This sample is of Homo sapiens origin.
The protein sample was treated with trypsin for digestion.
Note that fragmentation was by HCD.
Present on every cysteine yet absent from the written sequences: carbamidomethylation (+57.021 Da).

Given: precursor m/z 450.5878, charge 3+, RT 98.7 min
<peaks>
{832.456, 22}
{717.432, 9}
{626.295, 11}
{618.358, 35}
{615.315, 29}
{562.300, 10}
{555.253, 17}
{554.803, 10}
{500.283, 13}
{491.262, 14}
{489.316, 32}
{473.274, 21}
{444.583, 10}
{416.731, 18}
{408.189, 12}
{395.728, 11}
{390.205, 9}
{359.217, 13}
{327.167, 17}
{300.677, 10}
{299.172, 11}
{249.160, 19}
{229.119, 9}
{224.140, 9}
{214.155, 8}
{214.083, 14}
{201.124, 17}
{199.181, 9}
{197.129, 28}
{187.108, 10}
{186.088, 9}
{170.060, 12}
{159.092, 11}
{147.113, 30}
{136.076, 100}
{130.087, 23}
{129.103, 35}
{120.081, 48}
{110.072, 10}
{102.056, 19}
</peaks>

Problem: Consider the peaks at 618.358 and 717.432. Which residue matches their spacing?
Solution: The distance between the peaks is 99.074, which fits the residue mass of valine (V), 99.068.

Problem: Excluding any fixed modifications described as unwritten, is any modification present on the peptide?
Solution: No modification to report.

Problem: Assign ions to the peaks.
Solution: Y immonium = 136.076; y1-H2O = 129.103; y5 = 618.358; y4 = 489.316; y1 = 147.113; b5-H2O = 615.315; y1-NH3 = 130.087; y7 = 832.456; y8^2 = 473.274; E immonium = 102.056; y7^2 = 416.731; internal LD-CO = 201.124; y6^2 = 359.217; b4-H2O = 500.283; y9^2 = 554.803; internal SV = 187.108; prec-H2O^3 = 444.583; y5-H2O^2 = 300.677; internal LD = 229.119; b2-H2O = 224.140; y6 = 717.432; a2 = 214.155

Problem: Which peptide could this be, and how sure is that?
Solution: QLYLDVESVRK (very high, 99%)

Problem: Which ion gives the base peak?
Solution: The annotation at m/z 136.076 is Y immonium, which stands for the immonium ion of tyrosine.

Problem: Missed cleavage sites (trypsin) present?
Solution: missed=1; after R10.